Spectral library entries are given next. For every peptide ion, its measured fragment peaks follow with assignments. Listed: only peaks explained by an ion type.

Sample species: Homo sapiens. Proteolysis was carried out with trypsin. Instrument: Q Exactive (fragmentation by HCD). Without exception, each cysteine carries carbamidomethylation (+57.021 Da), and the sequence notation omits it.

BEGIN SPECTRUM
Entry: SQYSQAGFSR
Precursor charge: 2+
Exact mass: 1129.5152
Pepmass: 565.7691
120.081;67 Imm-F
136.076;238 Imm-Y
175.120;365 y1
188.102;65 a2
198.088;55 b2-H2O
199.072;149 b2-NH3
216.099;1000 b2
262.152;72 y2
379.163;107 b3
466.245;244 y4
537.281;314 y5
648.314;65 y6-NH3
665.341;199 y6
752.372;622 y7
915.436;967 y8
1026.476;71 y9-NH3
END SPECTRUM
Chance of being right: 99%

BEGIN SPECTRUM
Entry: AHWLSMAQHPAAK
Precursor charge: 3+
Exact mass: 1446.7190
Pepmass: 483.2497
110.072;650 Imm-H
129.103;196 y1-H2O
130.087;145 y1-NH3
141.103;55 internal PA-CO
143.082;39 internal AA
147.113;157 y1
159.092;211 Imm-W
169.098;120 internal PA
181.109;331 a2
209.104;1000 b2
218.151;177 y2
235.120;68 internal HP
240.135;144 internal PAA
262.153;42 y5^2
272.177;285 internal WL-CO
289.188;104 y3
296.153;41 internal HW-CO
300.172;63 internal WL
324.145;58 internal HW
337.162;60 internal AQH
361.700;38 y7^2
377.195;38 internal HPAA
386.241;583 y4
395.184;301 b3
459.571;35 y12^3
470.737;35 y9^2
508.270;68 b4
523.300;138 y5
595.305;64 b5
634.337;53 y6-NH3
651.366;57 y6
708.333;61 b6-H2O
722.397;148 y7
726.342;70 b6
797.384;48 b7
853.434;63 y8
925.431;46 b8
940.471;236 y9
1053.556;55 y10
END SPECTRUM
Chance of being right: 99%